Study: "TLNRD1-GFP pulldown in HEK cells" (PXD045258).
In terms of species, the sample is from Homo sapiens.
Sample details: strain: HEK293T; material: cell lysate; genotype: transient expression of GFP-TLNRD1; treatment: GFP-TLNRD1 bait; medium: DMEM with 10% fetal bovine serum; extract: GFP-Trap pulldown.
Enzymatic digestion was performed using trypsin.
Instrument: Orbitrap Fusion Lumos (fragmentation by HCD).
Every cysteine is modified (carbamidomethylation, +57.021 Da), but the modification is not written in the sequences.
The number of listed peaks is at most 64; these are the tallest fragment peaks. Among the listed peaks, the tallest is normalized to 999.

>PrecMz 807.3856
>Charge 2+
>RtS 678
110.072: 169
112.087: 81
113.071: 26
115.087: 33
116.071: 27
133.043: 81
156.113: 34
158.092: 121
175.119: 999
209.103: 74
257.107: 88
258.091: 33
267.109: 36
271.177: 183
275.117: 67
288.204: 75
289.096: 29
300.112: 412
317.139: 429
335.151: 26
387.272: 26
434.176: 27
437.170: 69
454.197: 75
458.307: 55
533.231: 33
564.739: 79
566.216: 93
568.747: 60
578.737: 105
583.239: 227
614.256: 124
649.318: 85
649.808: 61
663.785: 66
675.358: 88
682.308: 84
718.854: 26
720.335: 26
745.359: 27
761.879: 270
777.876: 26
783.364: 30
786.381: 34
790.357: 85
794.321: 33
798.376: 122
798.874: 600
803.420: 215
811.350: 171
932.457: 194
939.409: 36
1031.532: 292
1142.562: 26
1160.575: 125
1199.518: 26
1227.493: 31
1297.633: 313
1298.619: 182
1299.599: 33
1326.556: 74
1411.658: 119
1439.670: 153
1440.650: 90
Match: CRHEVEQGCAVLR
Posterior probability: 99%
Other candidates: n/a
Mods: only the fixed ones; Theoretical neutral mass: 1612.7562 Da; Mass error: +0.3 ppm; Matched intensity: 81%; Backbone bonds with an ion: 10 of 12; Organism: Homo sapiens; Measured neutral mass: 1612.757 Da
Fragment assignments:
y1: 175.12
y2: 288.20
y3: 387.27
y4: 458.31
y6: 675.36
y7: 803.42
y8: 932.46
y9: 1031.53
y10: 1160.58
y11: 1297.63
y11^2: 649.32
b2: 317.14
b3: 454.20
b4: 583.24
b5: 682.31
b6: 811.35
b7: 939.41
b9^2: 578.74
b10: 1227.49
b10^2: 614.26
b11: 1326.56
b11^2: 663.79
b12: 1439.67
b12^2: 720.34
y1-NH3: 158.09
y2-NH3: 271.18
y7-NH3: 786.38
y10-H2O: 1142.56
y12-NH3^2: 718.85
b2-NH3: 300.11
b3-NH3: 437.17
b4-NH3: 566.22
b6-NH3: 794.32
a1: 133.04
a12: 1411.66
precursor-H2O^2: 798.38
precursor-NH3^2: 798.87
internal-HE: 267.11
internal-GCA: 289.10
H immonium: 110.07
R-NH3 immonium: 112.09